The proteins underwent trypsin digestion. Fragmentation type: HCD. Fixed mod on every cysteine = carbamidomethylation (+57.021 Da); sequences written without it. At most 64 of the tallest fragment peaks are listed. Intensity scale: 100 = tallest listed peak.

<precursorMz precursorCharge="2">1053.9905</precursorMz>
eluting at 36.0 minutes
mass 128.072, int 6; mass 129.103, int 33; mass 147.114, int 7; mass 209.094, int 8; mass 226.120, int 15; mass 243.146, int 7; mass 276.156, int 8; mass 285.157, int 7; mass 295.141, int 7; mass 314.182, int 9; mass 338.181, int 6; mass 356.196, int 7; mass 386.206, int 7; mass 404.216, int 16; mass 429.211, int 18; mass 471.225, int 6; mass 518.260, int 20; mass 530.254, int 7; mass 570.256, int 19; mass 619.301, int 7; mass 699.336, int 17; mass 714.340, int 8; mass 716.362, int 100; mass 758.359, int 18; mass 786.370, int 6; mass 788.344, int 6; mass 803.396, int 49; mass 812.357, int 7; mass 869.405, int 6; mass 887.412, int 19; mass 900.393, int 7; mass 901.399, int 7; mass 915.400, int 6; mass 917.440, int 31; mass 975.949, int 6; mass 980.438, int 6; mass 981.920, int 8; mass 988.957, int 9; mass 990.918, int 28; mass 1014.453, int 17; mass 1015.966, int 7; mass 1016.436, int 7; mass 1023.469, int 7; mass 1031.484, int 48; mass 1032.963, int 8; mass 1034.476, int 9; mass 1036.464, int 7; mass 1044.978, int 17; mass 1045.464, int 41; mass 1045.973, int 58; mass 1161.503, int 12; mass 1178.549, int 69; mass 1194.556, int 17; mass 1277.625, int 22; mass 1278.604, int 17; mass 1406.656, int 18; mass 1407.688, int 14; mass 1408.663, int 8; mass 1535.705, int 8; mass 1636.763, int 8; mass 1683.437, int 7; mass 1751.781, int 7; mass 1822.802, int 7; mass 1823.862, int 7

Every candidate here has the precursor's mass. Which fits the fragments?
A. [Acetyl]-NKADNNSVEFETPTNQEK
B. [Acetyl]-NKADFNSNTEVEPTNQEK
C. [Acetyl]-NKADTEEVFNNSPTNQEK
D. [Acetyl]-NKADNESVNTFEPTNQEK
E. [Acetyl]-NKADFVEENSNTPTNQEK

[Acetyl]-NKADTEEVFNNSPTNQEK, labeled C. Count of matched b and y ions: 16 for A, 13 for B, 20 for C, 15 for D and 13 for E.

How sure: 0.98
Annotation: 716.362 [y6], 1178.549 [y10], 1045.973 [precursor-NH3++ 13C], 803.396 [y7], 1031.484 [y9], 1045.464 [precursor-NH3++], 129.103 [y1-H2O], 917.440 [y8], 1277.625 [y11], 518.260 [y4], 570.256 [internal-PTNQE], 1406.656 [y12], 699.336 [y6-NH3], 1014.453 [y9-NH3], 1044.978 [precursor-H2O++], 404.216 [y3], 1535.705 [y13], 1636.763 [y14], 276.156 [y2], 285.157 [b2], 619.301 [y5], 386.206 [y3-H2O], 812.357 [b7-H2O], 1822.802 [y16], 1751.781 [y15], 356.196 [b3], 147.114 [y1], 975.949 [y17++], 471.225 [b4], 338.181 [b3-H2O], 786.370 [y7-NH3]